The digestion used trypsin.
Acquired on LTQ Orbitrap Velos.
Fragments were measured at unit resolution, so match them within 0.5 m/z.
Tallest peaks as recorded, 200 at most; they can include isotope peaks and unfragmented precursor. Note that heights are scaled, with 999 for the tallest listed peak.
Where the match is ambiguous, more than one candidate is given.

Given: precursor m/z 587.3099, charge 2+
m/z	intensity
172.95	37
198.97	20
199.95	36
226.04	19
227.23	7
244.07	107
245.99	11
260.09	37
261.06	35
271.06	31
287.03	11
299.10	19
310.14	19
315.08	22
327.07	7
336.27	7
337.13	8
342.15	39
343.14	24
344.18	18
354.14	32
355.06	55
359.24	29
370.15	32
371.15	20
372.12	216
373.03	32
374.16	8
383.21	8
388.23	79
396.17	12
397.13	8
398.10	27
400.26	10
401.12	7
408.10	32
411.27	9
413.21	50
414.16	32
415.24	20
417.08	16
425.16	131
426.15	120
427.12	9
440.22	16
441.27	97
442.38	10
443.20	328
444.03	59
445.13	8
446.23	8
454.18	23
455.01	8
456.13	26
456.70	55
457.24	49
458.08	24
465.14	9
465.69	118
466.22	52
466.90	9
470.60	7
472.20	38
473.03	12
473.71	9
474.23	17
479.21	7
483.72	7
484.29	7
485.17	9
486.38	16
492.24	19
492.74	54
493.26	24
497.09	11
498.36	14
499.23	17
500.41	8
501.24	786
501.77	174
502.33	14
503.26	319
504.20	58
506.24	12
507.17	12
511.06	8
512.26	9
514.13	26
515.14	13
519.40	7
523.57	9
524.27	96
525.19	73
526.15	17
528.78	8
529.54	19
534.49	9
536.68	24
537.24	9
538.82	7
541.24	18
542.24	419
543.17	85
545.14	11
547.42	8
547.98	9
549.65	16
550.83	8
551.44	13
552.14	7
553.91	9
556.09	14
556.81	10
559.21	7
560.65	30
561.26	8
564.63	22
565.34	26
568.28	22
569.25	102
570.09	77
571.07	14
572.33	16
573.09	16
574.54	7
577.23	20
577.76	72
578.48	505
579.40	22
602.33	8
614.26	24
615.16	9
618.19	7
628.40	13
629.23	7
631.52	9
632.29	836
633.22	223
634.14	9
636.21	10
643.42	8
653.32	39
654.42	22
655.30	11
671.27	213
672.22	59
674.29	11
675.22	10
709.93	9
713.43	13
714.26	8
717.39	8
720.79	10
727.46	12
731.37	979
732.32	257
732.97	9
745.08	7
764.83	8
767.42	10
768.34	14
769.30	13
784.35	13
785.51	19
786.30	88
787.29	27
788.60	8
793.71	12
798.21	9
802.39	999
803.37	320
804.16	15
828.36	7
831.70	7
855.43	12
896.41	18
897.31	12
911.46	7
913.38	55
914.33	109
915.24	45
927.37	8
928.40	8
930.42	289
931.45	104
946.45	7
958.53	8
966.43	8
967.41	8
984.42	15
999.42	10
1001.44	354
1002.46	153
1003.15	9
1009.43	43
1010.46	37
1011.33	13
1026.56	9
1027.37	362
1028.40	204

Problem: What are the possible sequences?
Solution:
- TAAQAVEDQIK | 0.99

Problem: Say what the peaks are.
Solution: b2+ at 172.95, b3+ at 244.07, y2+ at 260.09, b4-H2O+ at 354.14, b4-NH3+ at 355.06, y3-H2O+ at 370.15, b4+ at 372.12, b4+ isotope at 373.03, y3+ at 388.23, b5-H2O+ at 425.16, b5+ at 443.20, b5+ isotope at 444.03, y8++ at 465.69, y9++ at 501.24, y4+ at 503.26, y4+ isotope at 504.20, b6-H2O+ at 524.27, y10++ at 536.68, b6+ at 542.24, b6+ isotope at 543.17, parent-H2O++ at 578.48, y5-H2O+ at 614.26, y5-H2O+ isotope at 615.16, y5+ at 632.29, y5+ isotope at 633.22, b7-H2O+ at 653.32, b7+ at 671.27, b7+ isotope at 672.22, y6+ at 731.37, y6+ isotope at 732.32, b8+ at 786.30, b8+ isotope at 787.29, y7+ at 802.39, y7+ isotope at 803.37, y8-NH3+ at 913.38, b9+ at 914.33, b9+ isotope at 915.24, y8+ at 930.42, y8+ isotope at 931.45, y9+ at 1001.44, y9+ isotope at 1002.46, b10-H2O+ at 1009.43, b10+ at 1027.37, b10+ isotope at 1028.40

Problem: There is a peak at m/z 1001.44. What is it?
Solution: m/z 1001.44 = y9+; the last 9 residues (AQAVEDQIK), charge 1+.

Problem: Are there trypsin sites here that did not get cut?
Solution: No missed sites.